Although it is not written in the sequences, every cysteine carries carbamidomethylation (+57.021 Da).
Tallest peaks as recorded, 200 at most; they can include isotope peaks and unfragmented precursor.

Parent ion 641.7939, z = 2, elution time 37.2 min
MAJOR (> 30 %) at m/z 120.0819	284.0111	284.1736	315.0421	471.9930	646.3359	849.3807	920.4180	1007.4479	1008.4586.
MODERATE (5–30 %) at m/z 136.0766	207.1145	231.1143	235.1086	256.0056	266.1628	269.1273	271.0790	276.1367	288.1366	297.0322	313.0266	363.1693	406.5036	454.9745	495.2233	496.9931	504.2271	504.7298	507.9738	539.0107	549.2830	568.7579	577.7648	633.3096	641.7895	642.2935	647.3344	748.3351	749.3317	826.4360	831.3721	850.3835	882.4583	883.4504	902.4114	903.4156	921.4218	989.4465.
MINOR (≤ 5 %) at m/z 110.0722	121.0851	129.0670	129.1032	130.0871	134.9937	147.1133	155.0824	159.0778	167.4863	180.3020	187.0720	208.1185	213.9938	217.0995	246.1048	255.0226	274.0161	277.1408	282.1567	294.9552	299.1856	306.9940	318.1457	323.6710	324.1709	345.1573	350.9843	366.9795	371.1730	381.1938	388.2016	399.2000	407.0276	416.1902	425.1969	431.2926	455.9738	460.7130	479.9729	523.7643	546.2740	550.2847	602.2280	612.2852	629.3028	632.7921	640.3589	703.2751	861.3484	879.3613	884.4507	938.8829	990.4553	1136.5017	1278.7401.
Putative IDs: {"GAFSATDSFDHK": 0.99}
Modified residues: none
Calculated mass: 1281.5626 Da
Precursor mass error: +8.3 ppm
Intensity explained: 55%
Bonds covered: 10 of 11
Protein: Parvalbumin alpha (PVALB, P20472)
Protein positions: 17-28
Protein's organism: Homo sapiens
Precursor neutral mass: 1281.573 Da
Order not fixed by the main ion series: G1-A2
Fragment matches: 147.1133 y1 | 284.1736 y2 | 399.2000 y3 | 546.2740 y4 | 633.3096 y5 | 748.3351 y6 | 849.3807 y7 | 425.1969 y7^2+ | 920.4180 y8 | 460.7130 y8^2+ | 1007.4479 y9 | 504.2271 y9^2+ | 577.7648 y10^2+ | 129.0670 b2 | 276.1367 b3 | 363.1693 b4 | 129.1032 y1-H2O | 130.0871 y1-NH3 | 266.1628 y2-H2O | 381.1938 y3-H2O | 831.3721 y7-H2O | 902.4114 y8-H2O | 989.4465 y9-H2O | 495.2233 y9-H2O^2+ | 1136.5017 y10-H2O | 568.7579 y10-H2O^2+ | 345.1573 b4-H2O | 416.1902 b5-H2O | 632.7921 parent-H2O^2+ | 641.7895 parent^2+ | 159.0778 internal SA | 207.1145 internal FS-CO | 217.0995 internal FS-H2O | 235.1086 internal FS | 110.0722 immonium H | 120.0819 immonium F | 121.0851 immonium F iso1 | 208.1185 internal FS-CO iso1 | 277.1408 b3 iso1 | 504.7298 y9^2+ iso1 | 642.2935 parent^2+ iso1 | 749.3317 y6 iso1 | 850.3835 y7 iso1 | 903.4156 y8-H2O iso1 | 921.4218 y8 iso1 | 990.4553 y9-H2O iso1 | 1008.4586 y9 iso1

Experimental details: Species sampled: Homo sapiens. Ion dissociation was performed by HCD.